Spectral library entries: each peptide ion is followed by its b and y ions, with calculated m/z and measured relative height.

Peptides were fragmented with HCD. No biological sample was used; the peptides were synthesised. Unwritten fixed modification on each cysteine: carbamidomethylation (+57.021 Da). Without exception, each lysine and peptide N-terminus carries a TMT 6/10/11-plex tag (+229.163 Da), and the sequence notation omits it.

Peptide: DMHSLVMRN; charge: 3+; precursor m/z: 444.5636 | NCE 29
133.061 50 y1
289.162 30 y2
307.152 719 b3++
345.197 999 b1
350.668 739 b4++
407.210 160 b5++
420.202 290 y3
428.727 80 y7++
456.744 50 b6++
476.238 929 b2
494.247 90 y8++
519.271 659 y4
522.264 20 b7++
613.297 140 b3
632.355 360 y5
700.329 50 b4
719.387 490 y6
856.446 20 y7

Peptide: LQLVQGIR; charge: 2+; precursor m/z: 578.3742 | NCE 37
175.119 989 y1
288.203 50 y2
343.254 500 b1
345.224 140 y3
471.313 699 b2
473.283 150 y4
572.352 230 y5
584.397 999 b3
683.465 789 b4
685.436 300 y6
811.524 430 b5
813.494 789 y7
868.545 779 b6
981.629 260 b7

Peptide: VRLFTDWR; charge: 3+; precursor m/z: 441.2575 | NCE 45
175.119 509 y1
243.174 160 b2++
299.716 20 b3++
329.239 200 b1
361.198 999 y2
373.250 20 b4++
423.774 20 b5++
476.225 30 y3
481.287 60 b6++
485.340 10 b2
577.273 40 y4
724.341 30 y5
837.425 20 y6

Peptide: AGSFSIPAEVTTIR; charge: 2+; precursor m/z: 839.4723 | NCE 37
175.119 609 y1
288.203 90 y2
301.207 400 b1
358.229 190 b2
389.251 80 y3
445.261 380 b3
490.298 90 y4
589.367 370 y5
592.329 310 b4
679.361 969 b5
718.409 30 y6
789.446 40 y7
792.445 999 b6
886.499 699 y8
889.498 20 b7
960.535 90 b8
999.583 120 y9
1086.615 160 y10
1089.578 210 b9
1188.646 50 b10
1233.684 90 y11
1289.694 30 b11
1320.716 60 y12
1377.737 190 y13
1390.742 20 b12

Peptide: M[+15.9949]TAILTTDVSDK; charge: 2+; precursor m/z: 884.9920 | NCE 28
376.276 999 y1
377.206 200 b1
478.253 100 b2
491.303 90 y2
549.290 190 b3
578.335 180 y3
662.374 260 b4
677.403 400 y4
775.459 190 b5
792.430 110 y5
893.478 150 y6
994.525 230 y7
1092.581 100 b8
1107.609 220 y8
1191.649 30 b9
1220.694 90 y9
1278.681 10 b10
1291.731 90 y10
1392.778 70 y11
1393.708 100 b11

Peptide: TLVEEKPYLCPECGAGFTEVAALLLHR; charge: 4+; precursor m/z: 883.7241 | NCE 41
175.119 310 y1
312.178 160 y2
331.218 170 b1
425.262 220 y3
444.302 150 b2
538.346 210 y4
543.370 140 b3
579.860 919 b6++
628.387 70 b7++
651.430 220 y5
672.413 160 b4
709.918 629 b8++
722.467 350 y6
766.460 739 b9++
793.504 609 y7
801.456 320 b5
846.476 999 b10++
892.573 330 y8
959.523 300 b12++
1021.615 240 y9
1039.539 70 b13++
1068.049 130 b14++
1103.568 60 b15++
1122.663 240 y10
1132.079 130 b16++
1158.714 80 b6
1269.731 40 y11
1326.753 80 y12
1454.811 40 y14

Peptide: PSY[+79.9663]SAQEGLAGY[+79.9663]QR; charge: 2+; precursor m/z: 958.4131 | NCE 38
175.119 999 y1
303.178 300 y2
414.255 290 b2
546.207 140 y3
603.229 480 y4
674.266 519 y5
744.317 190 b4
787.350 280 y6
815.354 340 b5
844.371 789 y7
943.412 420 b6
973.414 160 y8
1072.455 420 b7
1129.476 230 b8
1172.510 180 y10
1242.561 390 b9
1259.542 170 y11
1313.598 160 b10
1589.603 120 y13

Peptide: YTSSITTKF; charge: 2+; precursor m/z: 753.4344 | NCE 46
393.234 749 b1
494.281 410 b2
523.344 320 y2
581.313 480 b3
624.392 240 y3
668.345 999 b4
725.440 320 y4
781.429 290 b5
882.477 180 b6
925.556 60 y6
983.525 40 b7
1012.588 70 y7

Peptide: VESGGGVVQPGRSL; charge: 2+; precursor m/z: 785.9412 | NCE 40
132.102 20 y1
219.134 90 y2
329.239 579 b1
375.235 60 y3
432.257 40 y4
458.281 490 b2
529.309 490 y5
545.313 150 b3
602.335 90 b4
657.368 110 y6
659.356 140 b5
676.878 100 b12++
716.378 929 b6
720.394 60 b13++
756.436 90 y7
815.446 999 b7
855.505 40 y8
912.526 60 y9
914.514 470 b8
969.548 70 y10
1026.569 180 y11
1042.573 280 b9
1113.601 420 y12
1196.647 30 b11
1242.644 370 y13

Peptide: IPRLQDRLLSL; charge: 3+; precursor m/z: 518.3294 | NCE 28
132.102 320 y1
219.134 649 y2
298.708 370 b3++
343.254 190 b1
419.279 80 b5++
476.793 999 b6++
554.843 100 b7++
601.403 350 y5
605.867 160 y10++
711.443 30 b10++
716.430 70 y6
844.489 40 y7
957.573 50 y8

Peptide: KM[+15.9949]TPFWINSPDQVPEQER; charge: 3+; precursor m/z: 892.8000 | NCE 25
175.119 125 y1
540.320 250 b5++
549.265 250 y9++
633.359 624 b6++
658.315 874 y5
689.901 874 b7++
746.923 624 b8++
790.439 999 b9++
838.965 250 b10++
885.442 375 y7
896.479 500 b11++
960.508 250 b12++
1010.042 749 b13++
1097.522 874 y9
1184.554 375 y10
1298.597 624 y11
1411.681 125 y12

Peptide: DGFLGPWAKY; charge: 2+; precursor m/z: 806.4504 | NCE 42
182.081 10 y1
345.197 460 b1
402.219 450 b2
539.339 380 y2
549.287 999 b3
610.376 360 y3
662.371 470 b4
715.913 50 b9++
719.393 579 b5
796.456 120 y4
816.445 70 b6
893.508 270 y5
950.530 330 y6
1002.525 180 b7
1063.614 100 y7
1073.562 150 b8
1267.704 80 y9

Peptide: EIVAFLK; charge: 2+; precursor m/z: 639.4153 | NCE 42
359.213 999 b1
376.276 529 y1
472.297 689 b2
489.360 300 y2
571.365 529 b3
636.428 280 y3
642.402 579 b4
707.465 340 y4
789.471 270 b5
806.534 180 y5
902.555 80 b6
919.618 100 y6

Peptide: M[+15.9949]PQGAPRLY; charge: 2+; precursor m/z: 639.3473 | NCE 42
182.081 60 y1
295.165 50 y2
377.206 140 b1
451.266 30 y3
548.319 210 y4
619.356 50 y5
659.338 60 b4
676.378 230 y6
730.376 110 b5
804.436 120 y7
901.489 999 y8